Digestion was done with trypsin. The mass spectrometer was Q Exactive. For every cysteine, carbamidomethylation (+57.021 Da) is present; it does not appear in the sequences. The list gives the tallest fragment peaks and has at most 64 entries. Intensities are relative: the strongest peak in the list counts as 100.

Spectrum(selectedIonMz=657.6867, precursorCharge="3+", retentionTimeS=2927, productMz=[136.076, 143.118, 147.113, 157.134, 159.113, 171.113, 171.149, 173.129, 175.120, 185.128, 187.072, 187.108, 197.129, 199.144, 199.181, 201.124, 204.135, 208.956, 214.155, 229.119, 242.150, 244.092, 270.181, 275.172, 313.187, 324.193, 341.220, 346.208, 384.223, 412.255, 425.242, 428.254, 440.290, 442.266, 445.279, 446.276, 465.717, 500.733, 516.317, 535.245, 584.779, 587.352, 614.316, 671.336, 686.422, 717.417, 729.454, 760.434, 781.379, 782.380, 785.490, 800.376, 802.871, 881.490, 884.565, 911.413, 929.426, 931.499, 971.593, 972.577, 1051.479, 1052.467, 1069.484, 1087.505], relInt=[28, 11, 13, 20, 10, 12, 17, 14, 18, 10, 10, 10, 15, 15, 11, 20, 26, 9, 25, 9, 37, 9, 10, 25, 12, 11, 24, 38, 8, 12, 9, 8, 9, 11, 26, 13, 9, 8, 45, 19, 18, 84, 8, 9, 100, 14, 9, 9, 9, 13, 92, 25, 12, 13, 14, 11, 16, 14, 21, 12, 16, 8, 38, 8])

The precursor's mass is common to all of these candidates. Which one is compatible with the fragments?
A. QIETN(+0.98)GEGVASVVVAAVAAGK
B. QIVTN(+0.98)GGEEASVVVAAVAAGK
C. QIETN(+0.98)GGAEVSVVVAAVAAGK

B: QIVTN(+0.98)GGEEASVVVAAVAAGK. Matching b and y ions: 14 for A, 18 for B and 13 for C.

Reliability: 95%
What each peak is: 143.118 [internal VA-CO]; 147.113 [y1+]; 171.113 [internal VA]; 171.149 [internal VV-CO]; 173.129 [internal VT-CO]; 187.072 [internal GE]; 187.108 [y2-NH3+]; 199.144 [internal VV]; 201.124 [internal VT]; 204.135 [y2+]; 214.155 [a2+]; 242.150 [b2+]; 244.092 [internal GGE]; 270.181 [internal VVA]; 275.172 [y3+]; 313.187 [internal AAVA]; 324.193 [b3-NH3+]; 341.220 [b3+]; 346.208 [y4+]; 425.242 [b4-NH3+]; 428.254 [y5-NH3+]; 442.266 [b4+]; 445.279 [y5+]; 516.317 [y6+]; 587.352 [y7+]; 614.316 [b6+]; 671.336 [b7+]; 686.422 [y8+]; 785.490 [y9+]; 800.376 [b8+]; 884.565 [y10+]; 911.413 [b9-H2O+]; 929.426 [b9+]; 971.593 [y11+]; 1069.484 [b11-H2O+]